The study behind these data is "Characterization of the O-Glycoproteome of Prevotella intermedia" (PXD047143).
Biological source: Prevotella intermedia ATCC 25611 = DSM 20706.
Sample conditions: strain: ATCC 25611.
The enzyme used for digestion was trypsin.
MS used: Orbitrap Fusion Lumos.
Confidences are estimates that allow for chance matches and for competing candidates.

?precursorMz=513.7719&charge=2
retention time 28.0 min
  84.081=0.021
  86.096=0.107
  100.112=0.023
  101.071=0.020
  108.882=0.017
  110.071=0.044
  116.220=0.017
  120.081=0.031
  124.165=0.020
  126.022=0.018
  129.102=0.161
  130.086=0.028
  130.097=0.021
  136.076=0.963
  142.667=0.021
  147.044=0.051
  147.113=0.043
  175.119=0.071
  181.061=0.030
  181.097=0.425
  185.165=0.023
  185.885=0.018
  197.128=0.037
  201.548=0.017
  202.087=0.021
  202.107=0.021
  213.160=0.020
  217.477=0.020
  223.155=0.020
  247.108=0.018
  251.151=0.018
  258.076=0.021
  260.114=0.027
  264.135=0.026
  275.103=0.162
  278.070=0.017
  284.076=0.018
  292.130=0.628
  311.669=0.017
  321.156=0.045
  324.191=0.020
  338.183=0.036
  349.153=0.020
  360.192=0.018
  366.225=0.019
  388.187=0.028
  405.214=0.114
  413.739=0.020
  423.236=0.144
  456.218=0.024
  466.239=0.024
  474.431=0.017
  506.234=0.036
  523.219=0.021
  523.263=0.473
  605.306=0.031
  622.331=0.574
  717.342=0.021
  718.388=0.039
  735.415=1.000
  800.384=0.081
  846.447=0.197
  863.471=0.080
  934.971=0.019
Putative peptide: YQLVGQYR
Confidence: 0.99
Close rivals: none close
Mods: none | Elemental formula: C47H71N13O13 | Calculated monoisotopic mass: 1025.5294 Da | Explained intensity: 74% | Backbone bonds with an ion: 7 of 7 | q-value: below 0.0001
Assignments:
| m/z | ion |
|---|---|
| 86.096 | imm L/I |
| 101.071 | imm Q |
| 136.076 | imm Y |
| 175.119 | y1 |
| 185.165 | int LV-28 |
| 213.160 | int LV |
| 264.135 | a2 |
| 275.103 | b2-17 |
| 292.130 | b2 |
| 311.669 | y5(2+) |
| 321.156 | y2-17 |
| 338.183 | y2 |
| 349.153 | int GQY |
| 388.187 | b3-17 |
| 405.214 | b3 |
| 466.239 | y3 |
| 506.234 | y4-17 |
| 523.263 | y4 |
| 605.306 | y5-17 |
| 622.331 | y5 |
| 718.388 | y6-17 |
| 735.415 | y6 |
| 846.447 | y7-17 |
| 863.471 | y7 |